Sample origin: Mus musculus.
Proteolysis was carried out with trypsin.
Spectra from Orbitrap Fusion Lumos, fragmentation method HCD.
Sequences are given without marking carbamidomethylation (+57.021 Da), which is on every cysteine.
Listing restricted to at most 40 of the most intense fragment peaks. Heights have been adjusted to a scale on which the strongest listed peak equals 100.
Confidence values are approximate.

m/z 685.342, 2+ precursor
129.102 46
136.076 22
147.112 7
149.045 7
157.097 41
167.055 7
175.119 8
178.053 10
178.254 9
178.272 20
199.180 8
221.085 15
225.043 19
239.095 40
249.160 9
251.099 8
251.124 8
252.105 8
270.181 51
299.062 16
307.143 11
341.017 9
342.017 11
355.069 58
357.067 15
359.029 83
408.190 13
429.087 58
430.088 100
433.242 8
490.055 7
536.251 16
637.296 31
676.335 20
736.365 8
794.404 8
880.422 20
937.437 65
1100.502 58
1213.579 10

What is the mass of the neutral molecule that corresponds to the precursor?
The calculation (m/z − 1.00728) × 2 returns 1368.669 Da.

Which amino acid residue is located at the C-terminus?
Lysine (K)

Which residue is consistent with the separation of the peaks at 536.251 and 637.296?
Difference 101.045, in line with threonine (T) (residue mass 101.048).

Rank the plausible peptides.
[Carbamyl]-IIYGGSVTGATCK
Estimated confidence: 0.90

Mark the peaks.
mz,ion
937.437,y10+
1100.502,y11+
270.181,b2+
129.102,a1+
157.097,b1+
637.296,y6+
136.076,Y immonium
676.335,precursor-H2O++
880.422,y9+
536.251,y5+
408.190,y3+
307.143,y2+
1213.579,y12+
736.365,y7+
433.242,b3+
147.112,y1+

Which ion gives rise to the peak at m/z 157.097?
The annotation at m/z 157.097 is b1+, which stands for the first residue (I), charge 1+.